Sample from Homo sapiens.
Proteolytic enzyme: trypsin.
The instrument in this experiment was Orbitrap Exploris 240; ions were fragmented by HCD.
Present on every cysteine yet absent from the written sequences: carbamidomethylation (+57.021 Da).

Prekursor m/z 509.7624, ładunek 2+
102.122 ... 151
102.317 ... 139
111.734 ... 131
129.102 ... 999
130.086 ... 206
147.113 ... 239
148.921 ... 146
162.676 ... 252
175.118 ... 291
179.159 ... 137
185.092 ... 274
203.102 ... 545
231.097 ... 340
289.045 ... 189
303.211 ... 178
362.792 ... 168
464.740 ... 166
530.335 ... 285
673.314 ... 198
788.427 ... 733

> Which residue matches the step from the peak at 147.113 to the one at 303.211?
They sit 156.098 apart, and that matches arginine (R) (residue mass 156.101).

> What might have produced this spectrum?
TEEENLRK, very high, 98%

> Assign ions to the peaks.
129.102 [y1-H2O], 788.427 [y6], 203.102 [a2], 231.097 [b2], 530.335 [y4], 147.113 [y1], 130.086 [y1-NH3], 303.211 [y2]

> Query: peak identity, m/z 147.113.
The annotation at m/z 147.113 is y1, which stands for the last residue (K), charge 1+.